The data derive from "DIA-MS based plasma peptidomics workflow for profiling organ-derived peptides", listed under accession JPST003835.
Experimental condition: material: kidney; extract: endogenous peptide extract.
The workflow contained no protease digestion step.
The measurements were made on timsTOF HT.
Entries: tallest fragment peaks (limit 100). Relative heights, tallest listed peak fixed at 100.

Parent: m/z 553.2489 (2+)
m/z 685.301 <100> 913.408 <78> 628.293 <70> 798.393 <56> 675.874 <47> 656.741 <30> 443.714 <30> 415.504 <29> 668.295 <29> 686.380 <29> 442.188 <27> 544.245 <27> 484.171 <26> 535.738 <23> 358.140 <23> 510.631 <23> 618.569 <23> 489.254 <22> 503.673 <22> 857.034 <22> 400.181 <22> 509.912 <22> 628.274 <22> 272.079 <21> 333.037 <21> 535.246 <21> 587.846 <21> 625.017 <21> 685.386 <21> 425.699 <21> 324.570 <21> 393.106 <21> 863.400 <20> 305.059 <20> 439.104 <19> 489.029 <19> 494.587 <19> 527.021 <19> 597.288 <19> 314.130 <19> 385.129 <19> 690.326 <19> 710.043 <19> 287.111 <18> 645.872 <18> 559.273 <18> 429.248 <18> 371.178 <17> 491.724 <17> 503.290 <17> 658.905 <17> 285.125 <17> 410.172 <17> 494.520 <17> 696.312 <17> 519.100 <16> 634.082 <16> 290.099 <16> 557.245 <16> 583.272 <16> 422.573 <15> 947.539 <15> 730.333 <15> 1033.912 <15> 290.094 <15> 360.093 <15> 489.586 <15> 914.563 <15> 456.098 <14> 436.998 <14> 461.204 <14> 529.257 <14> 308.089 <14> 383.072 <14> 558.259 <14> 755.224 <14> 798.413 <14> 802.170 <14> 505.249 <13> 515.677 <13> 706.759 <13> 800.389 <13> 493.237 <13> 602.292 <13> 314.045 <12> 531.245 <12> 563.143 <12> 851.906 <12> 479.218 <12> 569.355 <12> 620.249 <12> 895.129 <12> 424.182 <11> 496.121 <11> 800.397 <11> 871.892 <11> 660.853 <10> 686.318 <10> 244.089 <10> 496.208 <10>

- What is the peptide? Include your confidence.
  1. HGGTGFAGIDSS, probability 0.99

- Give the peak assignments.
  {"y7": 696.312, "b5": 410.172, "b6": 557.245, "b7": 628.293, "b8": 685.301, "b9": 798.393, "b10": 913.408, "y3-H2O": 290.099, "y6-H2O": 531.245, "b11-H2O^2": 491.724, "parent-H2O^2": 544.245}

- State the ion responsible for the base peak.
  m/z: 685.301 | Ion: b8 | Description: the first 8 residues (HGGTGFAG), charge 1+

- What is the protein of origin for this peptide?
  Poly(rC)-binding protein 1 (Pcbp1, P60335), residues 252 to 263.